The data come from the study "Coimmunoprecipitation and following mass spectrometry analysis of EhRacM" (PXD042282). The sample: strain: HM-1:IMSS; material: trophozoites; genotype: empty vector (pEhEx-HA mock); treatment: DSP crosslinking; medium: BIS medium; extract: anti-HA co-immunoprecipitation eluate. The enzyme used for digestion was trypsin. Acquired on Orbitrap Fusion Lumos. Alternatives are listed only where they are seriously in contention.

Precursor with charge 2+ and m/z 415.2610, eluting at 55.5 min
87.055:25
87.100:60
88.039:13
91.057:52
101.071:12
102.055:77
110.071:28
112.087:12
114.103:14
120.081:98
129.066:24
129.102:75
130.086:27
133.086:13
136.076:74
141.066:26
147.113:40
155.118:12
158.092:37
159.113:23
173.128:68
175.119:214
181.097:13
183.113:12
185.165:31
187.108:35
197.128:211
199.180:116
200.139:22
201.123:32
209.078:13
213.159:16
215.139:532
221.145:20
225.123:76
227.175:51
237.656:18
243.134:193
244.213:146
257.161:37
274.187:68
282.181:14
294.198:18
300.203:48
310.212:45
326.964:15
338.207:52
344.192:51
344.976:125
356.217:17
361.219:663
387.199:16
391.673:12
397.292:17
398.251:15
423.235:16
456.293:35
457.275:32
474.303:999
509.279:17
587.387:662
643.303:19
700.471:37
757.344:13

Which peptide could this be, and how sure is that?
{"ELILSVR": "99%"}

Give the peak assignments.
102.055 = a1+, 112.087 = imm(R-NH3), 158.092 = y1-NH3+, 159.113 = internal SV-CO, 173.128 = internal LS-CO, 175.119 = y1+, 183.113 = internal LS-H2O, 187.108 = internal SV, 199.180 = internal LI-CO, 201.123 = internal LS, 215.139 = a2+, 225.123 = b2-H2O+, 227.175 = internal LI, 237.656 = y4++, 243.134 = b2+, 257.161 = y2-NH3+, 274.187 = y2+, 294.198 = y5++, 338.207 = b3-H2O+, 344.192 = y3-NH3+, 356.217 = b3+, 361.219 = y3+, 456.293 = y4-H2O+, 457.275 = y4-NH3+, 474.303 = y4+, 587.387 = y5+, 700.471 = y6+

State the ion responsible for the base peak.
The peak at m/z 474.303 is the ion y4+, which here means the last 4 residues (LSVR), charge 1+.

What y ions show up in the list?
y1, y2, y3, y4, y5 and y6.

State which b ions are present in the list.
b2 and b3.